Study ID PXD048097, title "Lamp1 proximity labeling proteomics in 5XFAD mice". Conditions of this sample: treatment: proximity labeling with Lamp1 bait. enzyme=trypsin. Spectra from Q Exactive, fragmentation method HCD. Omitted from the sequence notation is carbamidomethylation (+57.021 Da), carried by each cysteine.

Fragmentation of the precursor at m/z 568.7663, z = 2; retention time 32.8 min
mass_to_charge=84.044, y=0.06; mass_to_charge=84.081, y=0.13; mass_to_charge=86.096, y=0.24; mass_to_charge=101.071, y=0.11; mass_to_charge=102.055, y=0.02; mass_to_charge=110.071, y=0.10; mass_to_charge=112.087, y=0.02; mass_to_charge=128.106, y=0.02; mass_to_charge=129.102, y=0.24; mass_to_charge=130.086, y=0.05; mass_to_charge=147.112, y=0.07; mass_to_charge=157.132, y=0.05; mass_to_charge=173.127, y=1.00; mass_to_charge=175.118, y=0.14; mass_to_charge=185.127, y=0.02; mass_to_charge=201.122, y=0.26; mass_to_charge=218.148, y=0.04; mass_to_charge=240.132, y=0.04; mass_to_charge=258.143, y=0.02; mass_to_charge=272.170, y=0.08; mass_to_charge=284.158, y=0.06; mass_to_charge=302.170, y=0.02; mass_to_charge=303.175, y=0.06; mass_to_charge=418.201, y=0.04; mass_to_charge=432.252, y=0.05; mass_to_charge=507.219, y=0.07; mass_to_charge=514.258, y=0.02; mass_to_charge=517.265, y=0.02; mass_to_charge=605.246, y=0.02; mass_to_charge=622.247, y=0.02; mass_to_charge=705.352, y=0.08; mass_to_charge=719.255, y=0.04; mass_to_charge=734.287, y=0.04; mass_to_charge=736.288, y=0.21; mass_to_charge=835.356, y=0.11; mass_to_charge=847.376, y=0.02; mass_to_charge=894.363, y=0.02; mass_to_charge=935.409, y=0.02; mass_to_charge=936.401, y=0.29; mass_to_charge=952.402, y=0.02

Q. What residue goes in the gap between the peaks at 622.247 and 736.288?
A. The spacing comes out at 114.041. That corresponds to asparagine (N), residue mass 114.043.

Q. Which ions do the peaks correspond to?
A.
84.044	immonium E-H2O
84.081	immonium K-NH3
102.055	immonium E
129.102	y1-H2O
130.086	y1-NH3
147.112	y1
173.127	a2
201.122	b2
218.148	y2
284.158	b3-H2O
302.170	b3
507.219	y4
622.247	y5
719.255	y6-NH3
736.288	y6
835.356	y7
936.401	y8

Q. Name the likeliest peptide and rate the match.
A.
1) TVTVNDCEAK	99%

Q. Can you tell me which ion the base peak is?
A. m/z: 173.127 | Ion: a2 | Description: the first 2 residues (TV), charge 1+, minus CO